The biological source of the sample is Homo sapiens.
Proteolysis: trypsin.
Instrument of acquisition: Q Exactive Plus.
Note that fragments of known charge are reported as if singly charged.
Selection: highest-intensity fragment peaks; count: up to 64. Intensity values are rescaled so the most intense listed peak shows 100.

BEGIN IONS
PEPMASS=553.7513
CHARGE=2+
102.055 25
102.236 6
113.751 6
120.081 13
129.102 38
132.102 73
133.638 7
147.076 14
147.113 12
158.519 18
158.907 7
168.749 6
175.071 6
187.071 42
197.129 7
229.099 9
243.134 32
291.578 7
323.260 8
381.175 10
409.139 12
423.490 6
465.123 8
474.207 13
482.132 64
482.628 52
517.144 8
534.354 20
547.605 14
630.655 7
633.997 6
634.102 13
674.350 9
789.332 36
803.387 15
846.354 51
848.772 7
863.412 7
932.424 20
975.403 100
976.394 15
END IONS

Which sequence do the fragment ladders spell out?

Precursor at m/z 553.7513 and 2+, hence neutral mass 1105.488 Da.

For the y series, read from the C-terminus and start from water plus a proton (19.018):
y1 132.102: +113.084 = L/I
y? 674.350: +542.248 = unidentified residues
y? 803.387: +129.037 = E
y? 932.424: +129.037 = E
Remaining mass between the last y ion and MH+: 174.07 = a mass that would fit S + S

b series, read from the N-terminus, starting from a proton (1.007):
b2 175.071: +174.064 = a mass that would fit S + S
b? 789.332: +614.261 = unidentified residues
b? 846.354: +57.022 = G
b? 975.403: +129.049 = E
Mass difference, last b ion to MH+ minus H2O: 113.08 = L/I

Between the cleavages of b 789.332 and y 674.350, by the precursor mass: 356.18 = unidentified residues

These steps get as far as {174.064}EE{356.18}GEL, leaving the gaps open. Any L could be I.

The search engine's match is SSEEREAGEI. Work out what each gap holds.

SS accounts for the 174.064 gap (calc. 174.064).
REA accounts for the 356.18 gap (calc. 356.181).
Peptide mass: 1105.489 Da (calculated).

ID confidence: 99%
Annotated peaks:
  132.102 y1
  674.350 y6
  803.387 y7
  932.424 y8
  175.071 b2
  789.332 b7
  846.354 b8
  975.403 b9
  243.134 y2-H2O
  147.076 a2
  187.071 internal-GE
  102.055 immonium E